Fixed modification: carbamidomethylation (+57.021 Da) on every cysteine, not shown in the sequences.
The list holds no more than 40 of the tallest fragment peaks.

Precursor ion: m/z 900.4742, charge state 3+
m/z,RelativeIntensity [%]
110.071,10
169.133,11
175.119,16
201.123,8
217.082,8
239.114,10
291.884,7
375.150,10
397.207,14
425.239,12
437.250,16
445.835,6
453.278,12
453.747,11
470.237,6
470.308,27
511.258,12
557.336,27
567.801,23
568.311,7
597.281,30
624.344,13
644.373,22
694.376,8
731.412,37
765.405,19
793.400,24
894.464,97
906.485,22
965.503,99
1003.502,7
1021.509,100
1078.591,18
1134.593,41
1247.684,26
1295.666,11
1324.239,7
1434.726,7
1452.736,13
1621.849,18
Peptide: HTVVCPVIDIISADTLAYSSSPVVR (99%)
Modified residues: only the fixed ones; Molecular formula: C119H195N31O38S; Theoretical neutral mass: 2698.4000 Da; Mass error: +0.3 ppm; Backbone bonds with an ion: 16 of 24; Measured neutral mass: 2698.401 Da; Stretches of unproven order: H1-T2, P6-V7, S12-T15, P22-V24
Annotated peaks: immonium H 110.071, y1 175.119, internal TV 201.123, internal DT 217.082, b2 239.114, internal SADT 375.150, b7++ 397.207, internal PVID 425.239, b4 437.250, y4-NH3 453.278, b8++ 453.747, y4 470.308, b9++ 511.258, y5 557.336, b10++ 567.801, b5 597.281, b11++ 624.344, y6 644.373, b13-H2O++ 694.376, y7 731.412, a7 765.405, b7 793.400, y8 894.464, b8 906.485, y9 965.503, b9-H2O 1003.502, b9 1021.509, y10 1078.591, b10 1134.593, b11 1247.684, y14-H2O 1434.726, y14 1452.736

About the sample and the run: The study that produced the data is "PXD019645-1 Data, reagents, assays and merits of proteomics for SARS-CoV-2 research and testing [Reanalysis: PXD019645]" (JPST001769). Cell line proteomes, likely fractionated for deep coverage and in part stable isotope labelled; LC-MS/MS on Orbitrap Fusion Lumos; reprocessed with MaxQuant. Peptides were generated by digestion with trypsin. Instrument used: Orbitrap Fusion Lumos.